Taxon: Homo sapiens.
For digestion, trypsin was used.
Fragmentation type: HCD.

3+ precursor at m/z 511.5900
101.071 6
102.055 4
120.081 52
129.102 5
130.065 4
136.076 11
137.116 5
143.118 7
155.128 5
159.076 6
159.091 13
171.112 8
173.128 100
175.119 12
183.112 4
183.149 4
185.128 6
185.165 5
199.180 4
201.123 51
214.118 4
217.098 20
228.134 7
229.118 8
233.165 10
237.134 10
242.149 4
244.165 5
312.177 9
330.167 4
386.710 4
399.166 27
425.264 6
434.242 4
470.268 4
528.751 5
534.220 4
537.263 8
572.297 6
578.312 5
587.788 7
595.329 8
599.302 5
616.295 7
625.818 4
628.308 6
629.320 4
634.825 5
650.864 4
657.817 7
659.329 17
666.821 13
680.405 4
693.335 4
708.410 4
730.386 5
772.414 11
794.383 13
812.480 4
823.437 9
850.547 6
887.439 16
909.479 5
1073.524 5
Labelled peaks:
y1 +R 175.119
y2 +H 312.177
y3 +L 425.264
y4 +M(+15.99) 572.297
y5 +S 659.329
y5++ 330.167
y6 +L 772.414
y6++ 386.710
y7 +D 887.439
y8 +W 1073.524
y8++ 537.263
y9++ +T 587.788
y10++ +G 616.295
y11++ +T 666.821
b2 +SL 201.123
y5-CH4SO 595.329
y6-CH4SO 708.410
y7-CH4SO 823.437
y8-NH3++ 528.751
y11-CH4SO++ 634.825
y11-H2O++ 657.817
b2-H2O 183.112
b6-H2O 628.308
a2 173.128
int. TG 159.076
int. DL 229.118
W immonium 159.091
Suggested sequence: SLTGTWDLSM(+15.99)LHR
Posterior probability: 0.99
PTMs: oxidation on M10
Elemental formula: C66H105N19O21S
Precursor mass error: +1.9 ppm
Matched intensity: 55%
Backbone bonds with an ion: 11 of 12
Protein match: Epididymis-specific alpha-mannosidase (MAN2B2, Q9Y2E5)